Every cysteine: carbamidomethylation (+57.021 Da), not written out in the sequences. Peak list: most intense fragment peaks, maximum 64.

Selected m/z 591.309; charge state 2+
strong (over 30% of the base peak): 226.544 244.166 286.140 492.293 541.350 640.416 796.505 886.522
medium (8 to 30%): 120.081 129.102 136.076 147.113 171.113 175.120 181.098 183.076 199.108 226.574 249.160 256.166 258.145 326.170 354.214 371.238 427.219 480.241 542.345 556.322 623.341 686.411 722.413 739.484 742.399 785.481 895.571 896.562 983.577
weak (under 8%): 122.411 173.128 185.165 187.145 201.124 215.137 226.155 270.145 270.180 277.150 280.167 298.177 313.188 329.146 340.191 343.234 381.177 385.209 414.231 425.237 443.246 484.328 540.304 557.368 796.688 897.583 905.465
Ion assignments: 175.120 [y1], 556.322 [y6], 742.399 [y7], 905.465 [y8], 249.160 [a2], 136.076 [imm. Y]
Plausible peptides: {"LYYWGGIPGR": 0.90}
Share of listed intensity explained: 7% | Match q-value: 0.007 | Protein: Glutathione transferase (DAEQUDRAFT_726011, A0A165QWP8) | Residues: 15-24 | Observed mass: 1180.603 Da
Looks chimeric with: GDIVGVVGIPVR, charge 2, m/z 590.86; its peaks: 286.140 [b3], 371.238 [y3], 385.209 [b4], 484.328 [y4], 541.350 [y5], 640.416 [y6], 739.484 [y7], 796.505 [y8], 895.571 [y9]

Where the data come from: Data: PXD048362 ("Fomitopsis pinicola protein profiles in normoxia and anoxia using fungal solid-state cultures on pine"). Taxonomy: Fomitopsis pinicola. Digestion: trypsin. Instrument | Orbitrap Exploris 480.